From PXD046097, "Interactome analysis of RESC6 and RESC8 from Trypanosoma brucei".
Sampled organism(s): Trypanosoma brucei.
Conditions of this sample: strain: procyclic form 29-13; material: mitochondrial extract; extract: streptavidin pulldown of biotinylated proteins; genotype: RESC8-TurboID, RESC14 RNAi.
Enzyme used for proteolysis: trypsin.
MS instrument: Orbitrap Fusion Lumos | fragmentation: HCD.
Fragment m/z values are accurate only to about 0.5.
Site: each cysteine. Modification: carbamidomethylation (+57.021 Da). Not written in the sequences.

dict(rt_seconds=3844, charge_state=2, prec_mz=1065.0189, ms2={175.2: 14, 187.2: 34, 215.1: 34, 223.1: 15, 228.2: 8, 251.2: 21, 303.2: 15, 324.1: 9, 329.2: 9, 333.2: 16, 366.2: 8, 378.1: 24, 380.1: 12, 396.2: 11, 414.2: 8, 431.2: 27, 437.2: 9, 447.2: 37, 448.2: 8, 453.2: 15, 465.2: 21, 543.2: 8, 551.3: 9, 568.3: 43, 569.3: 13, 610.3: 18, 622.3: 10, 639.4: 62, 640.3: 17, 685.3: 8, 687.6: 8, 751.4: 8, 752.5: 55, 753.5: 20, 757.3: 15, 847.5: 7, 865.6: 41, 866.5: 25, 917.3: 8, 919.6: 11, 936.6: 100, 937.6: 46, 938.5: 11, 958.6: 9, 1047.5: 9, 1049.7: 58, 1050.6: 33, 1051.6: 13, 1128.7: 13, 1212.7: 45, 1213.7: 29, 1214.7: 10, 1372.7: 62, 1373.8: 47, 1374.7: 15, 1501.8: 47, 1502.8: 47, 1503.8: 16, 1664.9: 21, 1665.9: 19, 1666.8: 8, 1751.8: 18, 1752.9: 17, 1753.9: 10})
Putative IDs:
1) DVYSYECYIALLAHQQR | confident
Formula: C95H141N25O29S | Monoisotopic mass: 2128.0048 Da | Mass error: +8.7 ppm | Explained intensity: 82% | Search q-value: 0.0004 | Measured neutral mass: 2128.023 Da
Ion assignments:
936.6 → y8
639.4 → y5
1372.7 → y11
1049.7 → y9
752.5 → y6
1501.8 → y12
1373.8 → y11 M+1
1502.8 → y12 M+1
937.6 → y8 M+1
1212.7 → y10
568.3 → y4
865.6 → y7
447.2 → b4-H2O
187.2 → a2
215.1 → b2
1050.6 → y9 M+1
1213.7 → y10 M+1
431.2 → y3
866.5 → y7 M+1
378.1 → b3
465.2 → b4
1664.9 → y13
753.5 → y6 M+1
1665.9 → y13 M+1
1751.8 → y14
610.3 → b5-H2O
1752.9 → y14 M+1
640.3 → y5 M+1
303.2 → y2
757.3 → b6
175.2 → y1
569.3 → y4 M+1
919.6 → y8-NH3
622.3 → y5-NH3
551.3 → y4-NH3
437.2 → a4
751.4 → y12++
414.2 → y3-NH3
448.2 → b4-H2O M+1
917.3 → b7
847.5 → y7-H2O